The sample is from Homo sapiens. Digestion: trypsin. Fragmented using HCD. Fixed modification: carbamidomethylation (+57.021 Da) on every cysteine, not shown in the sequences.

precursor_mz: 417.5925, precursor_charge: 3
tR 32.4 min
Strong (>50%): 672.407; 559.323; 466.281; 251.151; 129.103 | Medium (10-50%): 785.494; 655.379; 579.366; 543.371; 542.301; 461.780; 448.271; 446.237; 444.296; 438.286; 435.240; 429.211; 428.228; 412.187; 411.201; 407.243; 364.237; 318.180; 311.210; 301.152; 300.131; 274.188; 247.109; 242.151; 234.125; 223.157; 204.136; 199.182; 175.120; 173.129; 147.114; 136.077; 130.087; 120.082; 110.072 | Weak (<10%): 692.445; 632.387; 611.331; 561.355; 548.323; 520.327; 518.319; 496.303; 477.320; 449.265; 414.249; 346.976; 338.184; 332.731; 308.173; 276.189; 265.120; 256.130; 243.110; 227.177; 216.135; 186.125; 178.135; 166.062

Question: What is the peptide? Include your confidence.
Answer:
  SKLHILLQNGK (prob. 0.99)

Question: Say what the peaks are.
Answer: 110.07 [imm(H)]; 129.10 [y1-H2O]; 130.09 [y1-NH3]; 147.11 [y1]; 186.13 [y2-H2O]; 199.18 [int. IL-CO]; 204.14 [y2]; 216.14 [b2]; 223.16 [int. LH-CO]; 227.18 [int. IL]; 242.15 [int. LQ]; 243.11 [int. QN]; 251.15 [int. LH]; 300.13 [int. QNG]; 301.15 [y3-NH3]; 311.21 [b3-H2O]; 318.18 [y3]; 364.24 [int. LHI]; 428.23 [y4-H2O]; 429.21 [y4-NH3]; 438.29 [a4]; 446.24 [y4]; 448.27 [b4-H2O]; 461.78 [y8++]; 466.28 [b4]; 477.32 [int. LHIL]; 518.32 [y9++]; 542.30 [y5-NH3]; 559.32 [y5]; 561.36 [b5-H2O]; 579.37 [b5]; 655.38 [y6-NH3]; 672.41 [y6]; 692.45 [b6]; 785.49 [y7]

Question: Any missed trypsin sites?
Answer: Missed cleavages: 1; C-terminal to K2.